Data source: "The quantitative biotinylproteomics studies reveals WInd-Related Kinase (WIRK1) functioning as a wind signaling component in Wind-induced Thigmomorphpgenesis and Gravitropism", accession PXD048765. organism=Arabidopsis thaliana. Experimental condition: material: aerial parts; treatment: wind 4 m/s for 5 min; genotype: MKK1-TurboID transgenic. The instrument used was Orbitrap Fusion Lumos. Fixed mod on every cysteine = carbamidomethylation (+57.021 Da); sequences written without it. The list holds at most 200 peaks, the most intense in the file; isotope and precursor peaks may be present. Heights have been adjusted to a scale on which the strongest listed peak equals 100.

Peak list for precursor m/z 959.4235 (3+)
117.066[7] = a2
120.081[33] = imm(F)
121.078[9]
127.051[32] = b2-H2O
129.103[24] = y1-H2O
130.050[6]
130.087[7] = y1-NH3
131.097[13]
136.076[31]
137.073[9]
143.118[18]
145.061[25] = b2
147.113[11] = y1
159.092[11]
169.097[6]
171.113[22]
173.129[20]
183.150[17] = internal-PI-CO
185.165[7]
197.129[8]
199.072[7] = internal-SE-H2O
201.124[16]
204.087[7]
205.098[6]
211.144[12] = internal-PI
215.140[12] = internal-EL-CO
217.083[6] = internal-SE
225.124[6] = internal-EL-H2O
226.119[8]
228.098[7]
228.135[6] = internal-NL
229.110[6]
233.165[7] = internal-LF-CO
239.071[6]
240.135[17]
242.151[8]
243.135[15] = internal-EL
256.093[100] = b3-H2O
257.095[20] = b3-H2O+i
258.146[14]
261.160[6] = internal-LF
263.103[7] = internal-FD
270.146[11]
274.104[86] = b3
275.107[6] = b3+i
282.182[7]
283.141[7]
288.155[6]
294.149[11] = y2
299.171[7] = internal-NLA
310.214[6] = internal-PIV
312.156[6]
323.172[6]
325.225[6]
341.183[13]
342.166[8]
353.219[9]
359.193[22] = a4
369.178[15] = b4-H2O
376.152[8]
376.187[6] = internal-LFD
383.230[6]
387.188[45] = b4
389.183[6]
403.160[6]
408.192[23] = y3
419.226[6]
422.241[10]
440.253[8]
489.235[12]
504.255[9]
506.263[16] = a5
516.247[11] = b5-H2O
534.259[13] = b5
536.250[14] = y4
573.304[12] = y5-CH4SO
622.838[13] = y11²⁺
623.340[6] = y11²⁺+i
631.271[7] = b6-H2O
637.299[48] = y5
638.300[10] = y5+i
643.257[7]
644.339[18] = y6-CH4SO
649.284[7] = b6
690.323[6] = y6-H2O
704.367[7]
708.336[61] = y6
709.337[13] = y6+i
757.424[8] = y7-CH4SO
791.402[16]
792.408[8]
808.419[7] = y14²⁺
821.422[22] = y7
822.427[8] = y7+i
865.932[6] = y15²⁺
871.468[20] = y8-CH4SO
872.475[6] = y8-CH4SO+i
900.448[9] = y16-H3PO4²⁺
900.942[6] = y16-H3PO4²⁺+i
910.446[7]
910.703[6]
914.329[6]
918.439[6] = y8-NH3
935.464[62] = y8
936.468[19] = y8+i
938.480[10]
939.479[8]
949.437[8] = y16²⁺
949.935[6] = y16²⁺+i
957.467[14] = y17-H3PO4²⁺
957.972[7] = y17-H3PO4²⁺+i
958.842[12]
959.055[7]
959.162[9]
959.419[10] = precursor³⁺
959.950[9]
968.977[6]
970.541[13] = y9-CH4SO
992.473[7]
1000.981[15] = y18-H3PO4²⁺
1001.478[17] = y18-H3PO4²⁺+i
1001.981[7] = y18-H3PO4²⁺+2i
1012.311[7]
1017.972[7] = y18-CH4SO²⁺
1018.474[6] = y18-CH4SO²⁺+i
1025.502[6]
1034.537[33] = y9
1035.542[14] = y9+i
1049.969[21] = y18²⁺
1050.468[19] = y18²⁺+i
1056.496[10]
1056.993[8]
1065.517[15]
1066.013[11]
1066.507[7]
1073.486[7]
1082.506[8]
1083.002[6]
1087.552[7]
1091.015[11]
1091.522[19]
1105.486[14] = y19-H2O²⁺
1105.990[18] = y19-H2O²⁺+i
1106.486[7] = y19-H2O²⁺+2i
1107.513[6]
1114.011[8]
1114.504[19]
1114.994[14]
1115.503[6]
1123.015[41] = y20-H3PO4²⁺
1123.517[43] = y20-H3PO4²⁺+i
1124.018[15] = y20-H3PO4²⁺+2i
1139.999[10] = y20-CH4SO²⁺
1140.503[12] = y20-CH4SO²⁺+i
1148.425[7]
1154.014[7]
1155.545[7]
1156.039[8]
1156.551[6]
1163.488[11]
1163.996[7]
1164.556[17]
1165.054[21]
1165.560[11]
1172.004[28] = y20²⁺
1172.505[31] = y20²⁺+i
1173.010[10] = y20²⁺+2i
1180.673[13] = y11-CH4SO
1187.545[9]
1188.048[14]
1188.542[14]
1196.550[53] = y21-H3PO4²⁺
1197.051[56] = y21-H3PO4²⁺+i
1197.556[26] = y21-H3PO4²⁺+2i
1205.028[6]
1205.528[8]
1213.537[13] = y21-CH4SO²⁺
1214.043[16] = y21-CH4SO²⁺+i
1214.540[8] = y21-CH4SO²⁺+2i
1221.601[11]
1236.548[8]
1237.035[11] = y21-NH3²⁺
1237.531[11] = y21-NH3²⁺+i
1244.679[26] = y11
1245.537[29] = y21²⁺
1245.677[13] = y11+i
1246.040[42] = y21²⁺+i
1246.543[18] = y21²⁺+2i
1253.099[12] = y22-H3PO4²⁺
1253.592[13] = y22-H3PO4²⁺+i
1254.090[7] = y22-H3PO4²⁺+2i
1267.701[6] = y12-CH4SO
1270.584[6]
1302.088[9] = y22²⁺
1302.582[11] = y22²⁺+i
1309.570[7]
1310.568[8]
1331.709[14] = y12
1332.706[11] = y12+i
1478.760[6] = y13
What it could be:
  GSELFDESNS[Phospho]DHFSPIVNLATQNM[Oxidation]K 0.75
  GSELFDESNSDHFS[Phospho]PIVNLATQNM[Oxidation]K 0.25
Protein: Protein SOSEKI 3 (SOK3, Q8GYT8)
Taxon: Arabidopsis thaliana